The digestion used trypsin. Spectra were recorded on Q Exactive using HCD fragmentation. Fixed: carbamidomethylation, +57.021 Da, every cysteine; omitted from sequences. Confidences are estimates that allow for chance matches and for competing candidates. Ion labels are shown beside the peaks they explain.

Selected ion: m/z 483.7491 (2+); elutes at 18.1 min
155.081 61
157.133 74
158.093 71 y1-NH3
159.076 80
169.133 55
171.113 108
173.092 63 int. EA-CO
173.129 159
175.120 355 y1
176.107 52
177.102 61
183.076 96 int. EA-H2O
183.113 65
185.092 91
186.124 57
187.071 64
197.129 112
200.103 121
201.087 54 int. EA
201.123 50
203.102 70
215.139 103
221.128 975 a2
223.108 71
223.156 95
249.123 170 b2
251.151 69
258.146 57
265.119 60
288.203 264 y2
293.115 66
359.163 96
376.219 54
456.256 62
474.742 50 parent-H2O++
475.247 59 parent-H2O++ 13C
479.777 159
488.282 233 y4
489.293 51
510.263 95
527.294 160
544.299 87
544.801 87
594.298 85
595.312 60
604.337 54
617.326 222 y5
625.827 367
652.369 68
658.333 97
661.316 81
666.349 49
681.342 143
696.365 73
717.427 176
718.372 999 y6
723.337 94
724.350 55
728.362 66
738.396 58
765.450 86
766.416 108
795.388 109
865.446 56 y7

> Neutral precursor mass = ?
First m/z − 1.00728, then × 2: 965.484 Da.

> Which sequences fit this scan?
TFTEAEIR
Conf.: very high

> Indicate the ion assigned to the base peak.
The identity of the m/z 718.372 peak is y6: the last 6 residues (TEAEIR), charge 1+.

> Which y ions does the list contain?
y1, y2, y4, y5, y6 and y7.

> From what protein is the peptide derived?
Phosphoglucan, water dikinase, chloroplastic (LOC104227331, A0A1U7WGS7, Nicotiana sylvestris), residues 675 to 682; number of other genes with the same peptide: 2.

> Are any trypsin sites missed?
No missed sites.